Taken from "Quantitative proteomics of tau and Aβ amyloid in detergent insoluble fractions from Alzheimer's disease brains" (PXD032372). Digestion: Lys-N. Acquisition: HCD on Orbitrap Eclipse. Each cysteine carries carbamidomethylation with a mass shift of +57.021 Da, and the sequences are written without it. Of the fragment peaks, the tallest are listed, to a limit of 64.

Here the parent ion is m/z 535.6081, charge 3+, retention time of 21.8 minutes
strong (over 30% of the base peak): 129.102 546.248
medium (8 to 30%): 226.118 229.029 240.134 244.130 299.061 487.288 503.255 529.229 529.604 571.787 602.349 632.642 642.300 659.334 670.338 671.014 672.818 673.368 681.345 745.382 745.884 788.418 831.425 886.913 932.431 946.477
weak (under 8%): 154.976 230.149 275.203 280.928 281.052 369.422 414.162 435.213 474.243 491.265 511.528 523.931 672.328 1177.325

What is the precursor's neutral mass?
In daltons, 1603.802, from (m/z − 1.00728) × 3.

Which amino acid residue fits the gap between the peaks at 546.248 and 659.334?
Peak-to-peak difference 113.086; matches leucine or isoleucine (L/I), residue mass 113.084.

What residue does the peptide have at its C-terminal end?
P = proline.

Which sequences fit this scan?
1. KDSSQLGTDATKEKP	99%

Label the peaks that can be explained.
602.35: y5
788.42: y7
946.48: y9
681.35: y13(2+)
244.13: b2
546.25: b5
659.33: b6
932.43: b9
745.38: b14(2+)
226.12: b2-H2O
529.23: b5-NH3
642.30: b6-NH3
672.33: b13-H2O(2+)
672.82: b13-NH3(2+)
529.60: p-H2O(3+)
487.29: int. TKEK
745.88: b14(2+)+i

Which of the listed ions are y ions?
y5, y7, y9 and y13.

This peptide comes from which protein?
Band 4.1-like protein 2 (EPB41L2, O43491), residues 13 to 27.

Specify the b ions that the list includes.
b2, b5, b6, b9 and b14.